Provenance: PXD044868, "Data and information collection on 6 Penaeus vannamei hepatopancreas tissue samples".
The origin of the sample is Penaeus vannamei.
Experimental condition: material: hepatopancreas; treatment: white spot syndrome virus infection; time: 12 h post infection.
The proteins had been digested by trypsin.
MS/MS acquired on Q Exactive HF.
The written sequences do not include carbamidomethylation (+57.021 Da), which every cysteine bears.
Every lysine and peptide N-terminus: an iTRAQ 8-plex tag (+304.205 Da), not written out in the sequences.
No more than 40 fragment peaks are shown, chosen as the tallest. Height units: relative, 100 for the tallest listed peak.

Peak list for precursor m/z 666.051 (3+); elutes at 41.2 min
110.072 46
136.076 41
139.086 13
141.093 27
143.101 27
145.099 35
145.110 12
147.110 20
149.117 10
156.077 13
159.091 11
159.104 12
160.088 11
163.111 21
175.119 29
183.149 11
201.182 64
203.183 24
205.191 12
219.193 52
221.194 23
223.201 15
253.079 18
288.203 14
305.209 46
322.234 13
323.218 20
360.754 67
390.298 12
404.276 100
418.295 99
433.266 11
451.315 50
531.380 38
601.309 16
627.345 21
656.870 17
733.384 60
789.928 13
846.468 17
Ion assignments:
451.315  y1 +K
360.754  y3^2 +IR
627.345  y8^2
733.384  y10^2 +PD
789.928  y11^2 +I
418.295  b1 +L
531.380  b2 +I
390.298  a1
Suggested sequence: LIPDTMADDIRK (90%)
Chemical formula: C73[13C]14H150N22[15N]2O26S
Monoisotopic mass: 1995.1284 Da
Matched intensity: 31%
Bond coverage: 5 of 11
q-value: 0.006
From protein: Small ribosomal subunit protein eS1 (C7M84_002597, A0A3R7MJX1)
Residues: 191-202
Species: Penaeus vannamei
Precursor neutral mass: 1995.131 Da